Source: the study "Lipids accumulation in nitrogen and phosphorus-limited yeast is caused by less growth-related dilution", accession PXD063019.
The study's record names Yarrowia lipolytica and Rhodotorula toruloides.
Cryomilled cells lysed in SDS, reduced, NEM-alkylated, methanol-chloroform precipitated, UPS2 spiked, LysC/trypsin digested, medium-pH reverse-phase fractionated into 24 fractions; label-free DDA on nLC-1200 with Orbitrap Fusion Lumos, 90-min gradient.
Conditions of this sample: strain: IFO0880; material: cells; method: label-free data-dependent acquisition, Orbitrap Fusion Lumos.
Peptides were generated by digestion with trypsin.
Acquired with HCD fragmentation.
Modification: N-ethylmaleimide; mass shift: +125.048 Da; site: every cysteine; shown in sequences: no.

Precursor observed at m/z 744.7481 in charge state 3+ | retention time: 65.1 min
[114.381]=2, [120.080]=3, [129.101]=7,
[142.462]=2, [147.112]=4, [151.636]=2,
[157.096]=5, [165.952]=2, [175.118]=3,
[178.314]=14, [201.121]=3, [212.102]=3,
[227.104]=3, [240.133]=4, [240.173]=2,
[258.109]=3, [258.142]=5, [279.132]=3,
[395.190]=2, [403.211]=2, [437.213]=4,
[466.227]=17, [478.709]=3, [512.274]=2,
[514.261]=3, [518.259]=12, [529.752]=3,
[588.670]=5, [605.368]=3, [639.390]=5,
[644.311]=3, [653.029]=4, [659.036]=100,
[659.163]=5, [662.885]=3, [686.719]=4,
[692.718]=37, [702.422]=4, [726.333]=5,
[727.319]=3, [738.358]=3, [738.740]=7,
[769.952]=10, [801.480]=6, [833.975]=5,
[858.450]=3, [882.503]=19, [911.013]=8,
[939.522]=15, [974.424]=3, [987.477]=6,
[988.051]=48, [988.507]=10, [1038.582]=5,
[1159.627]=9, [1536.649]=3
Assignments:
  147.112 y1 +K
  605.368 y12++
  662.885 y13++ +D
  769.952 y15++ +TI
  833.975 y17++ +GA
  882.503 y18++ +P
  911.013 y19++ +G
  939.522 y20++ +G
  988.051 y21++ +P
  659.036 y21+++
  1038.582 y22++ +T
  692.718 y22+++
  157.096 b2 +GV
  258.142 b3 +T
  240.133 b3-H2O
  129.101 a2
  738.740 parent-H2O+++
  212.102 internal PGG
  437.213 internal PGGPGA
Proposed peptides:
  GVTPGGPGATIDLAGAGVRPEVIK - 90%
Mods: none
Calculated monoisotopic mass: 2231.2274 Da
Precursor mass error: -2.2 ppm
Intensity explained: 64%
Precursor neutral mass: 2231.222 Da
Order not shown by the fragments: G1-V2, G8-A9, T10-I11, L13-I23